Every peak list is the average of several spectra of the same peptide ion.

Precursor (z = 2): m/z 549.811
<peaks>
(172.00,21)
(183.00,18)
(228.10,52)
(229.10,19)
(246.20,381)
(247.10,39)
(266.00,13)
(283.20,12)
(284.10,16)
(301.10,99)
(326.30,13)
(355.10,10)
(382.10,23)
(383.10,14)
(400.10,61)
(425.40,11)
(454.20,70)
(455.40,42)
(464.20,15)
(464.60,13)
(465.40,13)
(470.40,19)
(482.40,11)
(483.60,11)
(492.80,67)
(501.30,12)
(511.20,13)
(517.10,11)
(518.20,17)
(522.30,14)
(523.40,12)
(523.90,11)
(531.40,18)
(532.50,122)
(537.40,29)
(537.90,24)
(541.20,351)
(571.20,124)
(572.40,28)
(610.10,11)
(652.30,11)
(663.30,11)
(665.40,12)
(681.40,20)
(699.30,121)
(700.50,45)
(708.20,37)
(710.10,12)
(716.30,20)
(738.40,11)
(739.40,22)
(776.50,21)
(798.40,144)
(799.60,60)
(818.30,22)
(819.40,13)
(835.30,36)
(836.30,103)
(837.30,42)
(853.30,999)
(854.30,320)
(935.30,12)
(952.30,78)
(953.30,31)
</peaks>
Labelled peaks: 246.20 [y2], 571.20 [y5], 699.30 [y6], 798.40 [y7], 492.80 [y9²⁺], 172.00 [b2], 301.10 [b3], 400.10 [b4], 853.30 [b8], 952.30 [b9], 228.10 [y2-H2O], 382.10 [b4-H2O], 835.30 [b8-H2O], 836.30 [b8-NH3], 799.60 [y7 iso1], 837.30 [b8-NH3 iso1], 854.30 [b8 iso1], 953.30 [b9 iso1]
Peptide call: NGEVKPLDVK
P(correct): 0.99
Next best: none found
Molecular formula: C48H83N13O16
Matched intensity: 68%
Backbone bonds with an ion: 7 of 9
Protein: Co-chaperonin GroES (groES, P0A6F9)
Position in protein: 51-60
Residues whose order the peaks leave open: P6-D8

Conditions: Sample: Escherichia coli. Acquired with CID fragmentation. Fragment tolerance: 0.5 m/z.